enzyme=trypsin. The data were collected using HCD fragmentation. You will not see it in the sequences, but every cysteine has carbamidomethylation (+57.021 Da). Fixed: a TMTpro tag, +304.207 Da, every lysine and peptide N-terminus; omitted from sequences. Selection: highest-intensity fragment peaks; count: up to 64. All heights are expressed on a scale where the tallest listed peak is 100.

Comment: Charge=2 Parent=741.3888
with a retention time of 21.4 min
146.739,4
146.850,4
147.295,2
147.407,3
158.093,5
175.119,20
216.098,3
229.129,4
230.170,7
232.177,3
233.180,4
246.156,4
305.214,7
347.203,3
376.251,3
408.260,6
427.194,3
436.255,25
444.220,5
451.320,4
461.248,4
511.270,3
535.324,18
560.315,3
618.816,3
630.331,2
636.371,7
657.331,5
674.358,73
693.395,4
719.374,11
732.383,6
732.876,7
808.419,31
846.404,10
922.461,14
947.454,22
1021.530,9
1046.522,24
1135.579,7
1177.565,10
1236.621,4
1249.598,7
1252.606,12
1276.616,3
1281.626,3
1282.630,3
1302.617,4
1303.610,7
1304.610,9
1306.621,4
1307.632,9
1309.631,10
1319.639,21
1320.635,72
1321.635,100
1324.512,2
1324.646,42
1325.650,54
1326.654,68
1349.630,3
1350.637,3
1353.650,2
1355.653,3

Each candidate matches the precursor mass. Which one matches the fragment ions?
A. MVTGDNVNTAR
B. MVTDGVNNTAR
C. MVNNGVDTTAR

A

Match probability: 99%
Peak assignments:
| m/z | ion |
|---|---|
| 158.09 | y1-NH3 |
| 175.12 | y1 |
| 229.13 | y2-NH3 |
| 246.16 | y2 |
| 305.21 | whole tag |
| 347.20 | y3 |
| 408.26 | a1 |
| 436.26 | b1 |
| 444.22 | y4-NH3 |
| 461.25 | y4 |
| 535.32 | b2 |
| 560.32 | y5 |
| 636.37 | b3 |
| 657.33 | y6-NH3 |
| 674.36 | y6 |
| 693.40 | b4 |
| 732.38 | precursor-H2O^2 |
| 732.88 | precursor-NH3^2 |
| 808.42 | b5 |
| 846.40 | y8 |
| 922.46 | b6 |
| 947.45 | y9 |
| 1021.53 | b7 |
| 1046.52 | y10 |
| 1135.58 | b8 |
| 1236.62 | b9 |